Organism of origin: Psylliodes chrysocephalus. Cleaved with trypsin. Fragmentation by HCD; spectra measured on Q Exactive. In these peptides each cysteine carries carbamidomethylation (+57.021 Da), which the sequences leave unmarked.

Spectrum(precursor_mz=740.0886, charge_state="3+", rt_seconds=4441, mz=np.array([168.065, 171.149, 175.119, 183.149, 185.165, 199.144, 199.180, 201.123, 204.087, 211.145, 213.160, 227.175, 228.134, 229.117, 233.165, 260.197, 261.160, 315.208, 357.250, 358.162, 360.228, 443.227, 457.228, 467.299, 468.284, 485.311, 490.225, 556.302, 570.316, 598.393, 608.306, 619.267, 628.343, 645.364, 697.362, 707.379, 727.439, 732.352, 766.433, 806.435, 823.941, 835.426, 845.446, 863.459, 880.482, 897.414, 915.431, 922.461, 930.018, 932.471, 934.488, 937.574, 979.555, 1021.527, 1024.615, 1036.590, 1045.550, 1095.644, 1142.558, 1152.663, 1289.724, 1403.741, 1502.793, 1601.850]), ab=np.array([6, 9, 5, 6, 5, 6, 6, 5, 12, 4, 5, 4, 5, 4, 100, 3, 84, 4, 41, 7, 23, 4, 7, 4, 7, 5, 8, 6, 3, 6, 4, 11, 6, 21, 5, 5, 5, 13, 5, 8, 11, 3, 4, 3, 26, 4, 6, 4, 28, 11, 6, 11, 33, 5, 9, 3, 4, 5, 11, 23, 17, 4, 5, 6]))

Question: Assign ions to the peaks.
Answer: 260.20: y2 +LK; 357.25: y3 +P; 485.31: y4 +Q; 598.39: y5 +I; 727.44: y6 +E; 937.57: y8 +PI; 1024.62: y9 +S; 1095.64: y10 +A; 1152.66: y11 +G; 1289.72: y12 +H; 645.36: y12^2; 766.43: y14^2 +EI; 823.94: y15^2 +D; 880.48: y16^2 +L; 930.02: y17^2 +V; 979.56: y18^2 +V; 261.16: b2 +FL; 360.23: b3 +V; 467.30: y4-18; 468.28: y4-17; 233.17: a2; 171.15: internal VV-28; 183.15: internal PI-28; 185.17: internal LV-28; 199.14: internal VV; 201.12: internal LD-28; 211.15: internal PI; 213.16: internal LV; 229.12: internal LD; 358.16: internal LDE; 457.23: internal VLDE

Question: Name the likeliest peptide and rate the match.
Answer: FLVVLDEIHGASPIEIQPLK - near certain

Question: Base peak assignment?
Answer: The signal at m/z 233.165 is annotated a2: the first 2 residues (FL), charge 1+, minus CO.

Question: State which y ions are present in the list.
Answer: y2, y3, y4, y5, y6, y8, y9, y10, y11, y12, y14, y15, y16, y17 and y18.

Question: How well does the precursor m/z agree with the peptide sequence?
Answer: m/z calculated: 740.0876. Resulting error: +1.4 ppm.

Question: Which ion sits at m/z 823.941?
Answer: m/z 823.941, ion y15^2, the last 15 residues (DEIHGASPIEIQPLK), charge 2+.